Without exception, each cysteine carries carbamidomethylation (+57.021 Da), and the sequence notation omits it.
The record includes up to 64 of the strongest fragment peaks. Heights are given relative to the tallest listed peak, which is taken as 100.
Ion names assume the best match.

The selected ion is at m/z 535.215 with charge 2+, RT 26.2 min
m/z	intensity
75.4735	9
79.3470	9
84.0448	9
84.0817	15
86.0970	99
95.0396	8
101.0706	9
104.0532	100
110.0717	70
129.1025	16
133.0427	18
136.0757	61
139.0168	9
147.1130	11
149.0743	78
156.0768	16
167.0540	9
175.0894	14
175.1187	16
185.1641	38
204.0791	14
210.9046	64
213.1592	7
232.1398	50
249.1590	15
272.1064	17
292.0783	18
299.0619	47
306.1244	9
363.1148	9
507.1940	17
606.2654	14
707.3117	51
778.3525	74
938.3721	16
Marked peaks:
imm. M: 104.0532
imm. C(cam): 133.0427
y1: 175.1187
y2: 232.1398
b2: 292.0783
b3: 363.1148
y4: 507.1940
y5: 606.2654
y6: 707.3117
y7: 778.3525
y8: 938.3721
Proposed peptide: MCATVCDGR (confident)
Molecular formula: C39H68N14O15S3
Cleavages seen: 7 of 8
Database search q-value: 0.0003
Observed mass: 1068.415 Da

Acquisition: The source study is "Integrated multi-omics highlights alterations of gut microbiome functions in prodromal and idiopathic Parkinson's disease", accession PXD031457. Conditions of this sample: organism: human gut metagenome; material: feces. The digestion used trypsin. Instrument = Q Exactive HF.